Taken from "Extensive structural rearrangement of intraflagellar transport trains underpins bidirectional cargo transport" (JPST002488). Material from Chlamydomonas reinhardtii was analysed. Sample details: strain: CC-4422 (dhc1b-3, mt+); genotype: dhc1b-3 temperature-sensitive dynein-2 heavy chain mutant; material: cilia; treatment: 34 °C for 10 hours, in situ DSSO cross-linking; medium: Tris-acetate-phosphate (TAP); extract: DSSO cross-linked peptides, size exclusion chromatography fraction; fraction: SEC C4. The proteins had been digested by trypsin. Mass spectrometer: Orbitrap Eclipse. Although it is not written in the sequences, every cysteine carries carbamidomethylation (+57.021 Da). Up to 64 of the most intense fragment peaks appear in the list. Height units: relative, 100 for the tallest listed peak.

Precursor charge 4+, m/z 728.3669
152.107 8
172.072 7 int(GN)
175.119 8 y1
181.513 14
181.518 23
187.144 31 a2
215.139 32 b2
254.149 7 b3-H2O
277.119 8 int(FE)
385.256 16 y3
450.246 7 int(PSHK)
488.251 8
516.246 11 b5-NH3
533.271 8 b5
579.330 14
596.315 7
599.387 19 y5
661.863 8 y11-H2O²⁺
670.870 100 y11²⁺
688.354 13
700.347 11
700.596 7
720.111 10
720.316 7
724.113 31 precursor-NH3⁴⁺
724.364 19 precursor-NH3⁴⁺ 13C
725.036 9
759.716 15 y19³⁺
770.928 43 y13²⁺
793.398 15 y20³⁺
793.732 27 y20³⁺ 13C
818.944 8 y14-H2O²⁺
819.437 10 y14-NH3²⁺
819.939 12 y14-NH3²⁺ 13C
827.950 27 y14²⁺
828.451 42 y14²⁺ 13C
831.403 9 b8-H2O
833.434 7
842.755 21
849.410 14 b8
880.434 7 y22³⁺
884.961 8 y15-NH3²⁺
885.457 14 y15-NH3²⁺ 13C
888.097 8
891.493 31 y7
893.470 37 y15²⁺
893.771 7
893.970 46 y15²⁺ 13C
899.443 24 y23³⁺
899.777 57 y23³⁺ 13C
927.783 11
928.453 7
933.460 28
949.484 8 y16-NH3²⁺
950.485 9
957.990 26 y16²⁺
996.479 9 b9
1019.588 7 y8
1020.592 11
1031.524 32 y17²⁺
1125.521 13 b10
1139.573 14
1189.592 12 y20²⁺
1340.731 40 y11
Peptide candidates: {"LTGNFTSQFEMNSLPSHKYETLPIR": "99%"}
Modifications: none
Formula: C130H200N34O40S
Monoisotopic mass: 2909.4382 Da
Explained intensity: 78%
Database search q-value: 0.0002
Protein match: Uncharacterized protein (CHLRE_11g467561v5, A8JF23)
Protein's organism: Chlamydomonas reinhardtii
Neutral mass: 2909.438 Da
Stretches of unproven order: L1-T2, N4-F5, S7-Q8, S13-L14, P15-H17, Y19-E20, T21-L22, P23-I24